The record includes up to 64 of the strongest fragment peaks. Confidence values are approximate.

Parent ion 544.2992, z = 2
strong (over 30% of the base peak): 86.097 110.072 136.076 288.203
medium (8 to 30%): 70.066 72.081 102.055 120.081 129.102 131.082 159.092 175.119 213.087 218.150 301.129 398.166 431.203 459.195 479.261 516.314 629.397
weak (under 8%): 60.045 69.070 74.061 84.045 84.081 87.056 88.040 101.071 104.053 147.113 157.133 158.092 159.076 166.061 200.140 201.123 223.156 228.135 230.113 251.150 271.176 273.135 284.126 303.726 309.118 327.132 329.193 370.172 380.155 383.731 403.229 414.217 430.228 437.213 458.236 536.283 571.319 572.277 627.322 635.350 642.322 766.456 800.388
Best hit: SAYHLLDLR (99%)
Mods: none
Calculated monoisotopic mass: 1086.5822 Da
Mass error: +1.5 ppm
Intensity explained: 66%
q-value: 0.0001
Source protein: Ribosome-binding ATPase YchF (ychF, A0A3F3H1Q0)
Position in protein: 275-283
Taxon: Fructobacillus tropaeoli
Precursor neutral mass: 1086.584 Da
Residues whose order the peaks leave open: S1-A2
Fragment ions: y1 (175.119); y2 (288.203); y3 (403.229); y4 (516.314); y5 (629.397); y6 (766.456); y6++ (383.731); b2 (159.076); b4 (459.195); b5 (572.277); b7 (800.388); y1-NH3 (158.092); y2-NH3 (271.176); a1 (60.045); a2 (131.082); a4 (431.203); int. HL-CO (223.156); int. HL (251.150); int. YH-CO (273.135); int. YH (301.129); int. HLLD (479.261); imm. L/I (86.097); imm. D (88.040); imm. H (110.072); imm. Y (136.076)

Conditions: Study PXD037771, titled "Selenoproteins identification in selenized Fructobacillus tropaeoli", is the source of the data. Organism(s): Fructobacillus tropaeoli. The study examines how the lactic acid bacterium Fructobacillus tropaeoli CRL 2034 makes selenoproteins. Cells were grown with 0 or 5 ppm selenium, and their cell-free extracts were separated by size-exclusion chromatography with selenium detection by ICP-MS. The main selenium peak was then digested and analysed by shotgun proteomics. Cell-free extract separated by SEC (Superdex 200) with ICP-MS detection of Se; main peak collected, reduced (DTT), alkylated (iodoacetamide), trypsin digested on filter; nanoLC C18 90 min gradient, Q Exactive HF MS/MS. Digestion protease: trypsin. MS2 spectra: HCD, acquired on Q Exactive HF.